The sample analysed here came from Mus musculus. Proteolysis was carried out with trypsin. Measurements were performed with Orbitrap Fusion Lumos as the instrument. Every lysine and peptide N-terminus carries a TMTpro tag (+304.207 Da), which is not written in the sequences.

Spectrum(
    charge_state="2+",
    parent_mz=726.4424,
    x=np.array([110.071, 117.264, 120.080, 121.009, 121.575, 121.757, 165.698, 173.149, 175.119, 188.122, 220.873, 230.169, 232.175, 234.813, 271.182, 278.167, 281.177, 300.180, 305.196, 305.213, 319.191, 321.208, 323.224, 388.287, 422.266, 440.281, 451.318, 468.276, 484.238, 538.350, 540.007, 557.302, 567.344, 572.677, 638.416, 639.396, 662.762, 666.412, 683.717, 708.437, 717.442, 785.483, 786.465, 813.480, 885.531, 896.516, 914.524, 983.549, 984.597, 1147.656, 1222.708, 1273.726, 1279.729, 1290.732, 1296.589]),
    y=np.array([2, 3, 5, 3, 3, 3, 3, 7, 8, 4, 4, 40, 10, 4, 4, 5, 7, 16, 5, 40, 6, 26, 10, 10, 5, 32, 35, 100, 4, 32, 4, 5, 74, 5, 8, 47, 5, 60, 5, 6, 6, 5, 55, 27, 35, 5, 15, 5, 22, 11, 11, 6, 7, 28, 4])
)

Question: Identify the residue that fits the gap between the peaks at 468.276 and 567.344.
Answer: With a residue mass of 99.068, valine (V) matches the gap of 99.068.

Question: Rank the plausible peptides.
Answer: YVVFTSK
Certainty: near certain, 99%
Other contenders: none

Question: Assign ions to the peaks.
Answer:
120.080 → immonium F
305.213 → intact tag
440.281 → a1
451.318 → y1
468.276 → b1
538.350 → y2
567.344 → b2
638.416 → a3
639.396 → y3
666.412 → b3
785.483 → a4
786.465 → y4
813.480 → b4
885.531 → y5
896.516 → b5-H2O
914.524 → b5
983.549 → b6-H2O
984.597 → y6

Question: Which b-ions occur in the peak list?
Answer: b1, b2, b3, b4 and b5.

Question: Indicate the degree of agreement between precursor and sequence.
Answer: With a calculated m/z of 726.4413, the error comes to +1.5 ppm.